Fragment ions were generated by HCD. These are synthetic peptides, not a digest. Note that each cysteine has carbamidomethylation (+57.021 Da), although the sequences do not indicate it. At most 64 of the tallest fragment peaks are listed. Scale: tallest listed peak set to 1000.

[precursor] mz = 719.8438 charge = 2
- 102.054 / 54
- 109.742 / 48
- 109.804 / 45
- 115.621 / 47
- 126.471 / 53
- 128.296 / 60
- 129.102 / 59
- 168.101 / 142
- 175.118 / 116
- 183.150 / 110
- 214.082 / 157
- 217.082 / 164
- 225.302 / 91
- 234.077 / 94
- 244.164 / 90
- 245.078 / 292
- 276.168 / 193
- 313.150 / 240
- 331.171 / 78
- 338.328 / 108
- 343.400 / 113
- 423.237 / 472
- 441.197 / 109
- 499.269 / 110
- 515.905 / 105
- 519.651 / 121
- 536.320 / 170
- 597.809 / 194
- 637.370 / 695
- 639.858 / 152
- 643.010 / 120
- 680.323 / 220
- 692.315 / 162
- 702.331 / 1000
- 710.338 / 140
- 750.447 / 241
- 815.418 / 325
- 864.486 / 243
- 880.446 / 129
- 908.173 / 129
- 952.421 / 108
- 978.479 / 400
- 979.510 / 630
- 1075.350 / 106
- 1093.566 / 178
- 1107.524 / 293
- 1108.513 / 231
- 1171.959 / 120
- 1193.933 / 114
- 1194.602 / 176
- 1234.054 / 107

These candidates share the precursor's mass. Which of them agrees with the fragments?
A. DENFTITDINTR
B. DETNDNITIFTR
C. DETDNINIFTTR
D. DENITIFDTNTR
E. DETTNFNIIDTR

(B)

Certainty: 0.99
Assignments: 102.05 E immonium, 175.12 y1, 217.08 a2, 245.08 b2, 276.17 y2, 423.24 y3, 536.32 y4, 597.81 y10++, 637.37 y5, 750.45 y6, 864.49 y7, 979.51 y8, 1093.57 y9, 1194.60 y10